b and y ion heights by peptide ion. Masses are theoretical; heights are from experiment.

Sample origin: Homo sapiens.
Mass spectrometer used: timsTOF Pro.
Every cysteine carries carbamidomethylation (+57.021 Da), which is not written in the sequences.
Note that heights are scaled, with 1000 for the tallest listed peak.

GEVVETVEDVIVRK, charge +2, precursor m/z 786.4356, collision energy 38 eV
* 286.140 = 768 b3
* 303.214 = 382 y2
* 385.208 = 309 b4
* 402.282 = 473 y3
* 514.251 = 357 b5
* 515.366 = 1000 y4
* 614.435 = 401 y5
* 615.298 = 256 b6
* 729.462 = 348 y6
* 858.504 = 140 y7
* 957.573 = 217 y8
* 1057.505 = 43 b10
* 1058.620 = 203 y9
* 1187.663 = 101 y10
* 1286.731 = 130 y11
* 1385.800 = 155 y12

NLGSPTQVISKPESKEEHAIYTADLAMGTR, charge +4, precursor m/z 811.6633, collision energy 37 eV
* 372.188 = 835 b4
* 464.229 = 866 y4
* 535.266 = 526 y5
* 563.317 = 701 b11²⁺
* 570.288 = 186 b6
* 648.350 = 670 y6
* 834.414 = 454 y8
* 903.446 = 309 y16²⁺
* 935.461 = 587 y9
* 981.500 = 938 b18²⁺
* 1098.525 = 1000 y10
* 1224.115 = 722 y22²⁺
* 1282.646 = 351 y12

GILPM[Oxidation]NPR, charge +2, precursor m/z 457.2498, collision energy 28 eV
* 272.172 = 244 y2
* 386.215 = 211 y3
* 533.250 = 113 y4
* 630.303 = 1000 y5
* 743.387 = 103 y6

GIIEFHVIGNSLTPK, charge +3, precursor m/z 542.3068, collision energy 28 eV
* 345.213 = 518 y3
* 533.306 = 170 y10²⁺
* 545.329 = 433 y5
* 606.840 = 1000 y11²⁺
* 659.372 = 376 y6
* 716.394 = 511 y7
* 727.904 = 823 y13²⁺
* 829.478 = 610 y8
* 928.546 = 234 y9
* 1065.605 = 340 y10
* 1212.674 = 340 y11

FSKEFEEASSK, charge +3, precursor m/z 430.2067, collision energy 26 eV
* 234.145 = 609 y2
* 321.177 = 646 y3
* 363.203 = 827 b3
* 392.214 = 1000 y4
* 492.245 = 662 b4
* 521.257 = 782 y5
* 571.272 = 737 y10²⁺
* 639.314 = 684 b5
* 650.299 = 722 y6
* 797.368 = 68 y7
* 926.410 = 308 y8

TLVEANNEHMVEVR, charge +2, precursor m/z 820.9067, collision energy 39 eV
* 215.139 = 587 b2
* 314.207 = 438 b3
* 403.230 = 312 y3
* 443.250 = 1000 b4
* 502.298 = 387 y4
* 514.287 = 569 b5
* 628.330 = 269 b6
* 633.339 = 669 y5
* 770.398 = 706 y6
* 899.440 = 275 y7
* 1013.483 = 556 y8
* 1127.526 = 319 y9
* 1139.515 = 244 b10
* 1198.563 = 244 y10

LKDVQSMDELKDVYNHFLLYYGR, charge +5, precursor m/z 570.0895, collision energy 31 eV
* 395.204 = 892 y3
* 456.282 = 608 b4
* 534.785 = 608 y8²⁺
* 558.267 = 592 y4
* 671.351 = 592 y5
* 671.372 = 967 b6
* 784.435 = 1000 y6
* 931.504 = 758 y7

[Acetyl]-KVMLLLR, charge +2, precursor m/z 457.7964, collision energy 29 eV
* 270.181 = 946 b2
* 288.203 = 635 y2
* 401.287 = 189 y3
* 514.306 = 777 b4
* 514.371 = 311 y4
* 627.390 = 852 b5
* 645.412 = 1000 y5
* 740.474 = 473 b6

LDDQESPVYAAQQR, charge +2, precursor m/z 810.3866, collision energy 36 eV
* 344.145 = 276 b3
* 431.236 = 319 y3
* 472.204 = 500 b4
* 502.273 = 386 y4
* 573.310 = 533 y5
* 601.246 = 343 b5
* 688.278 = 62 b6
* 736.374 = 614 y6
* 835.442 = 262 y7
* 884.400 = 490 b8
* 932.495 = 1000 y8
* 1019.527 = 357 y9
* 1047.463 = 109 b9
* 1148.569 = 291 y10
* 1189.537 = 133 b11

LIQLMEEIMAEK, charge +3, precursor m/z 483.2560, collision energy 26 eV
* 355.234 = 1000 b3
* 478.233 = 688 y4
* 547.267 = 871 y9²⁺
* 591.317 = 462 y5
* 720.360 = 538 y6

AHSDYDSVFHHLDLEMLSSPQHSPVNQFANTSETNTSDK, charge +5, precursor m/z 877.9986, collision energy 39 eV
* 209.103 = 355 b2
* 349.172 = 604 y3
* 411.162 = 391 b4
* 450.219 = 420 y4
* 491.720 = 734 y9²⁺
* 548.741 = 521 y10²⁺
* 564.262 = 461 y5
* 574.226 = 367 b5
* 580.244 = 751 b10²⁺
* 648.773 = 391 b11²⁺
* 657.794 = 544 y12²⁺
* 665.310 = 840 y6
* 689.253 = 829 b6
* 705.315 = 722 b12²⁺
* 762.829 = 408 b13²⁺
* 794.353 = 1000 y7
* 819.371 = 456 b14²⁺
* 875.353 = 343 b8
* 881.385 = 539 y8
* 883.892 = 698 b15²⁺
* 949.412 = 444 b16²⁺
* 982.432 = 278 y9
* 1005.954 = 420 b17²⁺
* 1022.421 = 130 b9
* 1049.470 = 544 b18²⁺
* 1092.986 = 763 b19²⁺
* 1096.475 = 337 y10
* 1141.513 = 59 b20²⁺
* 1159.480 = 183 b10
* 1167.512 = 237 y11
* 1296.539 = 385 b11
* 1314.581 = 473 y12
* 1317.588 = 355 b23²⁺

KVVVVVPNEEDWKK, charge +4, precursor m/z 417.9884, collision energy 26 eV
* 327.239 = 421 b3
* 426.307 = 614 b4
* 461.287 = 986 y3
* 523.251 = 1000 y8²⁺
* 525.376 = 686 b5
* 576.314 = 293 y4
* 721.388 = 357 y12²⁺
* 834.399 = 557 y6
* 948.442 = 236 y7